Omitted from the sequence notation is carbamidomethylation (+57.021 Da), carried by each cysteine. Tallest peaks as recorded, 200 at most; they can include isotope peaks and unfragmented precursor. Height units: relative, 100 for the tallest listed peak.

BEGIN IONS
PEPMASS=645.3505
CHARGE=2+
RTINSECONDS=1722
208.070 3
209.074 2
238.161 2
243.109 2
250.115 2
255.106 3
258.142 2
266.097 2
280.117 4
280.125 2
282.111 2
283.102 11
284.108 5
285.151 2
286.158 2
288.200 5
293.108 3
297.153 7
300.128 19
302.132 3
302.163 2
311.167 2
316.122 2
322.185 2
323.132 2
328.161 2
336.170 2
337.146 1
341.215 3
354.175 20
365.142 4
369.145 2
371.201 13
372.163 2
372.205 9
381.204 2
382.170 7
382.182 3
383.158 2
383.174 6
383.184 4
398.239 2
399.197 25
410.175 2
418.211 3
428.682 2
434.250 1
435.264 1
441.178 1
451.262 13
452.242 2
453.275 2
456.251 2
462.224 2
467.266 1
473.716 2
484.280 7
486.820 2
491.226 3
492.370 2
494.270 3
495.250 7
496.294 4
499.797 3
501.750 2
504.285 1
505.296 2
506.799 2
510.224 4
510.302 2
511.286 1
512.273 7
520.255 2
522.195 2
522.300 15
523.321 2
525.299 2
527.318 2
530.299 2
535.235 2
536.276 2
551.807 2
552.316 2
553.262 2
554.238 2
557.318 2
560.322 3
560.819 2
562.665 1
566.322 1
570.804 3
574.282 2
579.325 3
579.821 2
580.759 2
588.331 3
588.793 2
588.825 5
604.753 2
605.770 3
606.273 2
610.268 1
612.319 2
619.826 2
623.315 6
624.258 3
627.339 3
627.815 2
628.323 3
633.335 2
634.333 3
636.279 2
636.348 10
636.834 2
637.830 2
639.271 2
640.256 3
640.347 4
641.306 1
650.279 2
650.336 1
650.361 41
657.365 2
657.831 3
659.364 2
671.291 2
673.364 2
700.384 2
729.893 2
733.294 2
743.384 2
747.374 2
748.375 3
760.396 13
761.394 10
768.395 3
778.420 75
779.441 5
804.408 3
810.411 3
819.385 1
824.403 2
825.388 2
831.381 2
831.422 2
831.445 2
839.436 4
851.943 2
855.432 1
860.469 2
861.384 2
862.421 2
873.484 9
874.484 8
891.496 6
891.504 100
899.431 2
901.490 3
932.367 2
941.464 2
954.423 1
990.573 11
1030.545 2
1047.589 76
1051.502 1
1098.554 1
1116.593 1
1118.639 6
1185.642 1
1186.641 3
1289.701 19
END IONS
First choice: NGAGVIQQAYLR [almost certain, 99%]
Modifications: none; Molecular formula: C56H92N18O17; Calculated mass: 1288.6888 Da; Backbone bonds with an ion: 10 of 11; Observed mass: 1288.686 Da
Labelled peaks:
- 243.109: b3
- 283.102: b4-NH3
- 288.200: y2
- 300.128: b4
- 328.161: internal-QQA
- 341.215: internal-VIQ
- 371.201: a5
- 381.204: y6-NH3++
- 382.170: b5-NH3
- 398.239: internal-GVIQ
- 399.197: b5
- 451.262: y3
- 491.226: internal-QQAY
- 494.270: b6-H2O
- 495.250: b6-NH3
- 512.273: b6
- 522.300: y4
- 588.331: y11++
- 623.315: b7-NH3
- 633.335: y5-NH3
- 636.348: parent-H2O++
- 636.834: parent-NH3++
- 640.347: b7
- 650.361: y5
- 768.395: b8
- 778.420: y6
- 839.436: b9
- 891.504: y7
- 990.573: y8
- 1047.589: y9
- 1098.554: b11-NH3
- 1118.639: y10
- 1289.701: parent

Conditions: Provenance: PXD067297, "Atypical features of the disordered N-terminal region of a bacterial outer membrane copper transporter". The sample was sourced from Caulobacter vibrioides NA1000. Enzyme used for proteolysis: trypsin. The peptides were measured on timsTOF Pro.